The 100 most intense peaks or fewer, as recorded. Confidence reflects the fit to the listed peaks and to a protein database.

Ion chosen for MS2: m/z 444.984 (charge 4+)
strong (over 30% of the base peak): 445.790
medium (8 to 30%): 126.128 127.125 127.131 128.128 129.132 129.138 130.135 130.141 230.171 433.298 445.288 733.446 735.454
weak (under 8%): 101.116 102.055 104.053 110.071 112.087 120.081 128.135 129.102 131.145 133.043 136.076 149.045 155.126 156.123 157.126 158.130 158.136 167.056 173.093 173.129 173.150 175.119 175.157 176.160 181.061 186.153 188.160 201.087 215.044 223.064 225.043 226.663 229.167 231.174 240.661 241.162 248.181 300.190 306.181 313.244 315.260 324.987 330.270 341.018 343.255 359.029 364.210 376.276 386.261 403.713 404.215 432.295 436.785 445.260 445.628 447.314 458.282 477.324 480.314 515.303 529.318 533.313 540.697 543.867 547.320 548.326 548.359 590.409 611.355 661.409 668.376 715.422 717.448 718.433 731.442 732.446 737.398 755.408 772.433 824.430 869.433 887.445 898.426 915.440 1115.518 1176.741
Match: (tmt)-IHMGSC(cam)AENTAK(tmt)
P(correct): 99%
Modified residues: a TMT 6/10/11-plex tag on the N-terminus, carbamidomethylation on C6 and a TMT 6/10/11-plex tag on K12
Molecular formula: C68[13C]8H127N19[15N]2O23S2
Intensity explained: 40%
Bonds covered: 10 of 11
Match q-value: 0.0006
From protein: Acetyl-CoA acetyltransferase, mitochondrial (ACAT1, P24752)
Residues: 191-202
Protein's organism: Homo sapiens
Order not fixed by the main ion series: A7-E8
Annotation: y1 376.28 | y2 447.31 | y3 548.36 | b1 343.26 | b2 480.31 | b2^2+ 240.66 | b3 611.36 | b3^2+ 306.18 | b4 668.38 | b5 755.41 | b6 915.44 | b8 1115.52 | b5-H2O 737.40 | a1 315.26 | a6 887.45 | immonium E 102.06 | immonium M 104.05 | immonium H 110.07 | immonium C(cam) 133.04 | tag ion 230.17 | tag reporter 126.13 | tag reporter 127.13 | tag reporter 127.13 | tag reporter 128.13 | tag reporter 128.14 | tag reporter 129.13 | tag reporter 129.14 | tag reporter 130.14 | tag reporter 130.14 | tag reporter 131.15 | tag ion isotope 231.17 | b2^2+ isotope 241.16

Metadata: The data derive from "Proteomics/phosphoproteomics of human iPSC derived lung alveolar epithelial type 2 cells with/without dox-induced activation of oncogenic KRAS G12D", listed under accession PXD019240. The sample was sourced from Homo sapiens. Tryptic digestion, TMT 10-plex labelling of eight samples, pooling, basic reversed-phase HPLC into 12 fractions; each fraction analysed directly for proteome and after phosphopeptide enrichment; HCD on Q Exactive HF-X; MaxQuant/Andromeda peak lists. Sample conditions: strain: iPSC line with NKX2-1 GFP and SFTPC tdTomato reporters; material: iPSC-derived alveolar epithelial type 2 cells; genotype: doxycycline-inducible KRAS G12D in AAVS1; extract: whole proteome; tmt mix: doxycycline vs vehicle. The protein sample was treated with trypsin for digestion. MS used: Q Exactive HF-X. Where isotope peaks gave a fragment's charge, it was converted to its singly charged m/z.